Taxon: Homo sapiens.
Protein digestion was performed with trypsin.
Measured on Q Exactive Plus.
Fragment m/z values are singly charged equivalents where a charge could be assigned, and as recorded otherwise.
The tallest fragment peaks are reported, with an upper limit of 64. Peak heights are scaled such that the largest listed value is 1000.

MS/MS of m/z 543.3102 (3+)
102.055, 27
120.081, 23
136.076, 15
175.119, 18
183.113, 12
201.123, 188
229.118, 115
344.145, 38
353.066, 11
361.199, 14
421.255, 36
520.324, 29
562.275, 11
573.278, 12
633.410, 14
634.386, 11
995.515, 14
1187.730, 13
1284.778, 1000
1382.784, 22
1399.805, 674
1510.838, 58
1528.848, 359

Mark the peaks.
- y11, 1284.778
- y12, 1399.805
- y13, 1528.848
- a2, 201.123
- b2, 229.118
- y13-H2O, 1510.838
- b3, 344.145
- y3, 421.255
- y4, 520.324
- immonium E, 102.055
- immonium F, 120.081
- y12-NH3, 1382.784
- y1, 175.119
- y5, 633.410
- b9, 995.515
- y10, 1187.730

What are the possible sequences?
VEDPIRVGEIVVFR
Chance of being right: 99%
Runners-up: none

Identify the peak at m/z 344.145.
That's b3 at m/z 344.145, in other words the first 3 residues (VED), charge 1+.

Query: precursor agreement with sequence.
The deviation from the calculated m/z of 543.3104 is -0.3 ppm.